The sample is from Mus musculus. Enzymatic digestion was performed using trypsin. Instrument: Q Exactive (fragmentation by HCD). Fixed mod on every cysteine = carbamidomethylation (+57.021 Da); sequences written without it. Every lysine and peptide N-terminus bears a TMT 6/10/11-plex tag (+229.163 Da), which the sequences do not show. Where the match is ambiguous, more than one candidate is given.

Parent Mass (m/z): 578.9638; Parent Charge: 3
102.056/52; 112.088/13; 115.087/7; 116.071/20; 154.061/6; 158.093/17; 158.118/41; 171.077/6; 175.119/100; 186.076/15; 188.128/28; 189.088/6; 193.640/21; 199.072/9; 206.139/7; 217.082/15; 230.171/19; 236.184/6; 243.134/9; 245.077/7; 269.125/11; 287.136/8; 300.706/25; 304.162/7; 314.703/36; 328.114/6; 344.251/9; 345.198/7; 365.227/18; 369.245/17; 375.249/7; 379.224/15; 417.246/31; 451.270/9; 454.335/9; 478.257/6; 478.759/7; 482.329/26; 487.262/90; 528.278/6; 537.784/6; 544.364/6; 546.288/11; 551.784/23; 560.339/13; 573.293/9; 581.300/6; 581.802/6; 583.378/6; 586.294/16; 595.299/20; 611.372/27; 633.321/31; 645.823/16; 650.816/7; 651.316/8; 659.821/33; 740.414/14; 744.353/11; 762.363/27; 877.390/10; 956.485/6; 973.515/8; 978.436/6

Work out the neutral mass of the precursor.
1733.870 Da, calculated as (m/z − 1.00728) × 3.

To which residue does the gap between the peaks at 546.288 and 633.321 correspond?
The observed gap, 87.033, agrees with the residue mass of serine (S), 87.032.

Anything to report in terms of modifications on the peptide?
Yes. What should be reported: deamidation on Q9.

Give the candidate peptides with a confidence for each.
* RLEETDESQ[Deamidated]LER (prob. 99%)

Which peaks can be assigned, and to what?
mz,ion
175.119,y1
304.162,y2
417.246,y3
546.288,y4
633.321,y5
762.363,y6
877.390,y7
978.436,y8
193.640,b1^2
314.703,b3^2
379.224,b4^2
973.515,b6
487.262,b6^2
551.784,b7^2
595.299,b8^2
659.821,b9^2
158.093,y1-NH3
287.136,y2-NH3
528.278,y4-H2O
744.353,y6-H2O
482.329,b2-NH3
611.372,b3-NH3
740.414,b4-NH3
956.485,b6-NH3
478.257,b6-H2O^2
586.294,b8-H2O^2
650.816,b9-H2O^2
573.293,precursor-NH3^3
189.088,internal TD-CO
199.072,internal TD-H2O
217.082,internal TD
243.134,internal LE
245.077,internal DE
102.056,immonium E
112.088,immonium R-NH3
230.171,intact tag
651.316,b9-H2O^2 iso1

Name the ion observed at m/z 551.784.
The ion observed at m/z 551.784 is b7^2. It represents the first 7 residues (RLEETDE), charge 2+.

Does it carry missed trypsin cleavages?
The number of missed sites is 1: after R1.